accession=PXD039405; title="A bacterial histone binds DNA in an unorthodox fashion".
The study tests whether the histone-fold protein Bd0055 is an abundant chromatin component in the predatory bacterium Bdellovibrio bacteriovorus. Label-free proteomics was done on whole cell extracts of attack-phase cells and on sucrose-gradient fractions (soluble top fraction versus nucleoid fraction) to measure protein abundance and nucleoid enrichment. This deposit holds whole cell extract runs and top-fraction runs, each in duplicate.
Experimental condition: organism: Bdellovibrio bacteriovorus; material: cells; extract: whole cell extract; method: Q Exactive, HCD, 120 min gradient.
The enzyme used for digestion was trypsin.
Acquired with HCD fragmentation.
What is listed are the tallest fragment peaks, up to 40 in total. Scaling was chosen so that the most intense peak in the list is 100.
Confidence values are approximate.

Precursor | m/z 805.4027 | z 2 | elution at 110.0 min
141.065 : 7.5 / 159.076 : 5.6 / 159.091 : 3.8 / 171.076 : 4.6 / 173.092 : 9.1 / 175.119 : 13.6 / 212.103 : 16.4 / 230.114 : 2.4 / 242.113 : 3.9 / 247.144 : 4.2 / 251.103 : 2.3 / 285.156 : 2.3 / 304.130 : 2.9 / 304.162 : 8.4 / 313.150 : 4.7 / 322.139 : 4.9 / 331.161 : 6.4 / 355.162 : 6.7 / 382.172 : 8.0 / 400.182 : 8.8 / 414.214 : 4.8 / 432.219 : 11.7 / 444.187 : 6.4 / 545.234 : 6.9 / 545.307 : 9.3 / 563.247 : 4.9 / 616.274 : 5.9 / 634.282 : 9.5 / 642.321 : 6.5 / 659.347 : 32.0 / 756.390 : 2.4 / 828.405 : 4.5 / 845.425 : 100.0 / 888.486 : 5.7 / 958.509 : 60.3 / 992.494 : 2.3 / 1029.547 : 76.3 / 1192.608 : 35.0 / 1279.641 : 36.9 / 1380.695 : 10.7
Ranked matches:
1. GTATSYAIWNLQER 99%
Modifications: none
Elemental formula: C71H108N20O23
Calculated mass: 1608.7896 Da
Precursor mass error: +0.8 ppm
Intensity explained: 89%
Bonds covered: 12 of 13
Taxon: Bdellovibrio bacteriovorus
Stretches of unproven order: G1-T2
Ion assignments: [(141.065, "b2-H2O"), (159.076, "b2"), (159.091, "immonium W"), (173.092, "int(TA)"), (175.119, "y1"), (212.103, "b3-H2O"), (230.114, "b3"), (251.103, "int(SY)"), (304.130, "int(SYA-H2O)"), (304.162, "y2"), (313.150, "b4-H2O"), (322.139, "int(SYA)"), (331.161, "b4"), (400.182, "b5-H2O"), (414.214, "int(IWN)"), (432.219, "y3"), (545.307, "y4"), (563.247, "b6-H2O"), (634.282, "b7-H2O"), (642.321, "y5-NH3"), (659.347, "y5"), (828.405, "y6-NH3"), (845.425, "y6"), (958.509, "y7"), (1029.547, "y8"), (1192.608, "y9"), (1279.641, "y10"), (1380.695, "y11")]